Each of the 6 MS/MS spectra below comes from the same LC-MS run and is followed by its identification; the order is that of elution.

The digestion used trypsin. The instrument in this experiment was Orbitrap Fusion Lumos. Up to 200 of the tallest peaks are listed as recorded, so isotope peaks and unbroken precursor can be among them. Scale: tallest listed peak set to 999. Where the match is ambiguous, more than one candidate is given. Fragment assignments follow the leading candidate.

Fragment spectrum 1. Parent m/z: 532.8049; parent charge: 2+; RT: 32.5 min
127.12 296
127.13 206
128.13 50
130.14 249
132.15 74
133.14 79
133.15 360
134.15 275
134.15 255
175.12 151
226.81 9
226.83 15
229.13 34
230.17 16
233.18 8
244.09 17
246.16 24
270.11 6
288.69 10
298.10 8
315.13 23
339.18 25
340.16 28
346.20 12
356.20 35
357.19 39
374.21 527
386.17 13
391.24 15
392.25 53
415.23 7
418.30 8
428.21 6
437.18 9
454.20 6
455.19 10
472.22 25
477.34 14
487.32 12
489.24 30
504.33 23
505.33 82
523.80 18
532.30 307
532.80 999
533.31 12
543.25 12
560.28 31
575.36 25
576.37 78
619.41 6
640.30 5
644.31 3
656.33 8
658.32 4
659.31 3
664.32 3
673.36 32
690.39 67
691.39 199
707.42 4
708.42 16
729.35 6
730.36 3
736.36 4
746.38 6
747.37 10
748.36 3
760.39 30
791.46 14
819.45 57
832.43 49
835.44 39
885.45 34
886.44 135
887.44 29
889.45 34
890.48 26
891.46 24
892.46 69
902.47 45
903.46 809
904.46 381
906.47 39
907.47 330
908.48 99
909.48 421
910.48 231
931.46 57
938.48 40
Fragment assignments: 532.80: parent^2 | 374.21: y3 | 133.15: reporter ion | 127.12: reporter ion | 134.15: reporter ion | 134.15: reporter ion | 130.14: reporter ion | 127.13: reporter ion | 691.39: b4 | 175.12: y1 | 505.33: b2 | 133.14: reporter ion | 576.37: b3 | 132.15: reporter ion | 819.45: b5 | 392.25: b1 | 128.13: reporter ion | 357.19: y3-NH3 | 356.20: y3-H2O | 229.13: y2-NH3 | 673.36: y6 | 560.28: y5 | 489.24: y4 | 890.48: b6 | 472.22: y4-NH3 | 246.16: y2 | 315.13: int. ADQ | 523.80: parent-H2O^2 | 791.46: a5 | 477.34: a2 | 386.17: int. ADQA | 543.25: y5-NH3 | 487.32: b2-H2O | 533.31: parent^2 isotope | 656.33: y6-NH3 | 428.21: int. IADQ
What it could be:
  (tmtpro)-SIADQAR (secure, 99%)
Elemental formula: C38[13C]7H78N12[15N]2O15
Neutral mass: 1063.595 Da

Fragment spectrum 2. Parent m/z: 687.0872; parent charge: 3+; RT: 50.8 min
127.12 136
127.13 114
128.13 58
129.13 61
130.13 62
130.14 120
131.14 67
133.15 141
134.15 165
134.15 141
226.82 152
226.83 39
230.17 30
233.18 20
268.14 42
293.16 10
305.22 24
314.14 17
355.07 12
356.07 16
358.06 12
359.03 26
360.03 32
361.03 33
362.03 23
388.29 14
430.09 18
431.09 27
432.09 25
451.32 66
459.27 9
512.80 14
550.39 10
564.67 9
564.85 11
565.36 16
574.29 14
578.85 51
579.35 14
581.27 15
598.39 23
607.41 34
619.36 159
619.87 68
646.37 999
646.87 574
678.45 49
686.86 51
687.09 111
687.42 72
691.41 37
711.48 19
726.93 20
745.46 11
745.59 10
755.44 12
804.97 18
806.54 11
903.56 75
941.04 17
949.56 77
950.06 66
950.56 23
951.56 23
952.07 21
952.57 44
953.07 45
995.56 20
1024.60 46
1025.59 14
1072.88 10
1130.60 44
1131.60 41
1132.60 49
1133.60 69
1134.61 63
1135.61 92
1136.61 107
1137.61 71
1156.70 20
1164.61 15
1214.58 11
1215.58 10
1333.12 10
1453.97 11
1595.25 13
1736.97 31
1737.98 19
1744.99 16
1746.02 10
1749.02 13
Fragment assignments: 134.15: reporter ion | 134.15: reporter ion | 133.15: reporter ion | 127.12: reporter ion | 130.14: reporter ion | 127.13: reporter ion | 687.09: parent^3 | 903.56: y6 | 687.42: parent^3 isotope | 131.14: reporter ion | 451.32: y1 | 130.13: reporter ion | 129.13: reporter ion | 128.13: reporter ion | 578.85: b5^2 | 678.45: y4 | 691.41: b7^2 | 607.41: y3 | 305.22: tag ion | 726.93: b8^2 | 1156.70: b5 | 804.97: b10^2 | 579.35: b5^2 isotope | 755.44: b9^2 | 550.39: y2
What it could be:
  (tmtpro)-GTFK(tmtpro)NPQAGVK(tmtpro) (probable, 90%)
Elemental formula: C75[13C]21H158N18[15N]6O24
Neutral mass: 2058.240 Da

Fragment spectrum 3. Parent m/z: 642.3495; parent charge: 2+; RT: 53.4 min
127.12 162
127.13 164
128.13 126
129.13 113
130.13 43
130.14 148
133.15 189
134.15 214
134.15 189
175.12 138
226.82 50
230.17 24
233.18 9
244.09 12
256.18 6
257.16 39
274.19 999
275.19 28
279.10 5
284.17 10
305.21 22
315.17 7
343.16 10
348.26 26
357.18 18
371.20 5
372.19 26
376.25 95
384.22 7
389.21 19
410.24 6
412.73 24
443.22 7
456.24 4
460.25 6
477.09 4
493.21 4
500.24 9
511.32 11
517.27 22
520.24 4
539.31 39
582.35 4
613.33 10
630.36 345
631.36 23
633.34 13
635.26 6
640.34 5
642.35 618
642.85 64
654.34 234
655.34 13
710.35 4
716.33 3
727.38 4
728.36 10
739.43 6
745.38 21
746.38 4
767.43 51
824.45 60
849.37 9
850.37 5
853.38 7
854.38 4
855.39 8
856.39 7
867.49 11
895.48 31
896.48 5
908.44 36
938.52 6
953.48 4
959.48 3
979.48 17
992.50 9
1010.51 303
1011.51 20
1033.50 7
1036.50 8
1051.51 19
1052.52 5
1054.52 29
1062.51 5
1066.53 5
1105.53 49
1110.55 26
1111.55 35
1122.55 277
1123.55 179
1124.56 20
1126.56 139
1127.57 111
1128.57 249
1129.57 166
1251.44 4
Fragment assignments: 274.19: y2 | 642.35: parent^2 | 630.36: y6 | 1010.51: b7 | 654.34: b3 | 134.15: reporter ion | 133.15: reporter ion | 134.15: reporter ion | 127.13: reporter ion | 127.12: reporter ion | 130.14: reporter ion | 175.12: y1 | 128.13: reporter ion | 129.13: reporter ion | 376.25: b1 | 642.85: parent^2 isotope | 824.45: b5 | 767.43: b4 | 130.13: reporter ion | 257.16: y2-NH3 | 539.31: b2 | 908.44: y8 | 895.48: b6 | 275.19: y2 isotope | 348.26: a1 | 372.19: y3-NH3 | 631.36: y6 isotope | 517.27: y5 | 305.21: tag ion | 745.38: y7 | 1011.51: b7 isotope | 389.21: y3 | 357.18: int. DLGA | 633.34: parent-H2O^2 | 655.34: b3 isotope | 244.09: int. GAD | 511.32: a2 | 867.49: a6 | 728.36: y7-NH3 | 613.33: y6-NH3 | 343.16: int. GADV | 992.50: b7-H2O | 500.24: y5-NH3 | 443.22: y4-NH3 | 460.25: y4 | 739.43: a4 | 256.18: y2-H2O | 371.20: y3-H2O | 279.10: int. YD | 727.38: y7-H2O | 746.38: y7 isotope
What it could be:
  (tmtpro)-AYDLGADVR (secure, 99%)
Elemental formula: C50[13C]7H91N13[15N]2O18
Neutral mass: 1282.684 Da

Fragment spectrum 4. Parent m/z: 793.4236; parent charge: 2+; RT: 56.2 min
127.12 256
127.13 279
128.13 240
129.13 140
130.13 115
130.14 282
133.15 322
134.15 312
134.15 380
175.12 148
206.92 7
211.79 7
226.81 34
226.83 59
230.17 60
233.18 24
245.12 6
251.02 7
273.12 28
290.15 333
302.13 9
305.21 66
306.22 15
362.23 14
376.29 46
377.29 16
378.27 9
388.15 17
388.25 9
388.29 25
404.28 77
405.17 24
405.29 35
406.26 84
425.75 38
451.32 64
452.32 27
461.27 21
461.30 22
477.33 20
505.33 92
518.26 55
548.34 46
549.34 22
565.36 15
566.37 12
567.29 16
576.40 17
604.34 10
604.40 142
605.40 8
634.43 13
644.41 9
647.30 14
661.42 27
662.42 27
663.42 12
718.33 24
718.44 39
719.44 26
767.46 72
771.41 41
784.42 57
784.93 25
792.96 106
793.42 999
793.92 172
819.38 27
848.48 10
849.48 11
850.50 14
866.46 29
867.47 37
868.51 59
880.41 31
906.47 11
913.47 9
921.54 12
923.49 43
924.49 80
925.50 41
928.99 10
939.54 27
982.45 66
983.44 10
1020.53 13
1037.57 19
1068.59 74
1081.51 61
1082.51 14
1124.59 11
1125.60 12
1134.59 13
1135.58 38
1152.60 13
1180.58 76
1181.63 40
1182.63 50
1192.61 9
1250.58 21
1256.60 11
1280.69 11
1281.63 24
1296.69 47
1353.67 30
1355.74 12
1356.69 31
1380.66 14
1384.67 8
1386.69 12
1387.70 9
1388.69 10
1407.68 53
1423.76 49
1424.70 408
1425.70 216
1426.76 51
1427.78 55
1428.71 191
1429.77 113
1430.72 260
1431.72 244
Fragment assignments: 793.42: parent^2 | 134.15: reporter ion | 290.15: y2 | 133.15: reporter ion | 134.15: reporter ion | 130.14: reporter ion | 127.13: reporter ion | 127.12: reporter ion | 128.13: reporter ion | 793.92: parent^2 isotope | 175.12: y1 | 604.40: b3 | 129.13: reporter ion | 130.13: reporter ion | 505.33: b2 | 406.26: b1 | 1180.58: y10 | 1068.59: b7 | 767.46: b4 | 982.45: y8 | 305.21: tag ion | 1081.51: y9 | 868.51: b5 | 784.42: parent-H2O^2 | 518.26: y4 | 1296.69: b9 | 273.12: y2-NH3 | 939.54: b6 | 819.38: y7 | 718.33: y6 | 405.17: y3 | 477.33: a2 | 388.15: y3-NH3 | 576.40: a3 | 306.22: tag ion isotope | 1082.51: y9 isotope | 647.30: y5 | 850.50: b5-H2O | 921.54: b6-H2O | 983.44: y8 isotope | 302.13: int. TAE | 378.27: a1 | 605.40: b3 isotope
What it could be:
  (tmtpro)-TVVYTAEIDDR (secure, 99%)
Elemental formula: C63[13C]7H113N15[15N]2O24
Neutral mass: 1584.833 Da

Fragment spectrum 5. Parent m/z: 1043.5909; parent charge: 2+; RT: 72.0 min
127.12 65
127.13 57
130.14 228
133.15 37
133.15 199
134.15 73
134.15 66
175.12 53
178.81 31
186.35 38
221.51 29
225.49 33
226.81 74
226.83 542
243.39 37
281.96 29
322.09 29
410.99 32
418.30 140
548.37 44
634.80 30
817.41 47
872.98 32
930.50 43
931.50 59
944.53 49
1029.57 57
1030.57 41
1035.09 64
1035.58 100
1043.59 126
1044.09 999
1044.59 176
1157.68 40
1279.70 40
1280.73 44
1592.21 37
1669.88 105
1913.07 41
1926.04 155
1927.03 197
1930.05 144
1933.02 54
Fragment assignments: 130.14: reporter ion | 133.15: reporter ion | 418.30: b1 | 1043.59: parent^2 | 134.15: reporter ion | 134.15: reporter ion | 127.12: reporter ion | 1035.09: parent-NH3^2 | 1029.57: y9 | 127.13: reporter ion | 175.12: y1 | 944.53: b6 | 817.41: y7 | 930.50: y8 | 1030.57: y9 isotope | 1279.70: y11 | 133.15: reporter ion
What it could be:
  (tmtpro)-LFGGQHLVIAQQSLDR (probable, 90%)
Elemental formula: C87[13C]7H153N25[15N]2O26
Neutral mass: 2085.167 Da

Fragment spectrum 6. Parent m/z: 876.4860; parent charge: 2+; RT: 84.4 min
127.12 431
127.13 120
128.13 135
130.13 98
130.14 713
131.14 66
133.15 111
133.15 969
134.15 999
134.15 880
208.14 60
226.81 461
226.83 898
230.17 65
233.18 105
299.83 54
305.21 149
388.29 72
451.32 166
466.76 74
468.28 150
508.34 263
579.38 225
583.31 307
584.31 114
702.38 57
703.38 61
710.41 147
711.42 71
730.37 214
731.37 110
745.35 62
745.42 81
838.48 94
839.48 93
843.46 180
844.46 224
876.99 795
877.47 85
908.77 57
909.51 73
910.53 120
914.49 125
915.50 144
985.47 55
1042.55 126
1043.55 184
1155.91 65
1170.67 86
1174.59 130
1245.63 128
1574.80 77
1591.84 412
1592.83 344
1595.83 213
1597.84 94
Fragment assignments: 134.15: reporter ion | 133.15: reporter ion | 134.15: reporter ion | 130.14: reporter ion | 127.12: reporter ion | 583.31: b2 | 508.34: y2 | 579.38: y3 | 730.37: b3 | 843.46: b4 | 451.32: y1 | 468.28: b1 | 305.21: tag ion | 710.41: y4 | 915.50: b5 isotope | 128.13: reporter ion | 1042.55: b6 | 914.49: b5 | 127.13: reporter ion | 584.31: b2 isotope | 133.15: reporter ion | 731.37: b3 isotope | 130.13: reporter ion | 838.48: y5 | 839.48: y5 isotope | 909.51: y6 | 711.42: y4 isotope | 131.14: reporter ion | 702.38: a3
What it could be:
  (tmtpro)-YDFLAQMAGK(tmtpro) (secure, 99%)
Elemental formula: C68[13C]14H128N14[15N]4O21S
Neutral mass: 1750.957 Da